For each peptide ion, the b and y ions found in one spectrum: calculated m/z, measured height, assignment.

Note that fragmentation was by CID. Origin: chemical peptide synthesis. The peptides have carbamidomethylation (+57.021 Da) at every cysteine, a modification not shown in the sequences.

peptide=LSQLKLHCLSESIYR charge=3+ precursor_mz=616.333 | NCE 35
175.119 1 <y1>
201.123 7 <b2>
226.137 2 <y3++>
329.182 11 <b3>
334.174 2 <y5++>
338.182 7 <y2>
342.226 1 <b6++>
377.690 1 <y6++>
410.756 10 <b7++>
434.232 5 <y7++>
442.266 13 <b4>
451.266 10 <y3>
490.771 25 <b8++>
514.247 23 <y8++>
538.298 53 <y4>
570.361 6 <b5>
582.777 24 <y9++>
590.829 17 <b10++>
639.319 21 <y10++>
655.350 13 <b11++>
667.341 27 <y5>
683.445 10 <b6>
698.866 4 <b12++>
703.366 55 <y11++>
754.373 100 <y6>
755.408 35 <b13++>
759.909 61 <y12++>
820.504 25 <b7>
823.938 62 <y13++>
836.940 6 <b14++>
867.454 99 <y14++>
867.457 99 <y7>
980.535 4 <b8>
1027.488 23 <y8>
1093.619 3 <b9>
1164.547 3 <y9>
1277.631 1 <y10>
1309.693 1 <b11>
1396.725 1 <b12>
1405.726 1 <y11>

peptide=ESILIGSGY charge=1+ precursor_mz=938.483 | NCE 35
326.135 3 <y3>
330.166 11 <b3>
383.156 7 <y4>
443.250 45 <b4>
496.240 93 <y5>
556.334 100 <b5>
609.324 70 <y6>
613.356 29 <b6>
700.388 55 <b7>
722.408 22 <y7>
757.409 64 <b8>
809.440 1 <y8>

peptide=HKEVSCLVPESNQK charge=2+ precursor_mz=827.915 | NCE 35
266.161 3 <b2>
275.171 1 <y2>
389.214 1 <y3>
395.204 2 <b3>
401.209 1 <y7++>
427.713 1 <b7++>
457.751 1 <y8++>
476.246 11 <y4>
477.247 3 <b8++>
494.272 5 <b4>
581.282 2 <y10++>
581.304 2 <b5>
590.295 1 <b10++>
605.289 1 <y5>
695.338 1 <y12++>
702.342 100 <y6>
741.335 4 <b6>
754.862 5 <b13++>
759.385 16 <y13++>
801.410 12 <y7>
854.419 7 <b7>
914.494 4 <y8>
953.487 86 <b8>
1050.540 1 <b9>
1074.525 5 <y9>
1161.557 13 <y10>
1179.583 7 <b10>
1260.625 9 <y11>
1266.615 1 <b11>
1380.658 1 <b12>
1389.668 16 <y12>
1508.716 1 <b13>
1517.763 1 <y13>

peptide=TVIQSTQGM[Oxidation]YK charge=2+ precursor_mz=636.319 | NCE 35
201.123 10 <b2>
310.176 6 <y2>
314.207 9 <b3>
321.649 1 <y5++>
372.173 1 <y6++>
415.689 1 <y7++>
442.266 10 <b4>
457.212 4 <y3>
479.719 5 <y8++>
514.233 20 <y4>
529.298 5 <b5>
536.261 100 <y9++>
585.795 2 <y10++>
630.346 1 <b6>
642.292 2 <y5>
743.339 14 <y6>
758.404 7 <b7>
815.426 1 <b8>
830.371 49 <y7>
958.430 30 <y8>
962.461 5 <b9>
1071.514 22 <y9>
1125.525 4 <b10>
1170.582 1 <y10>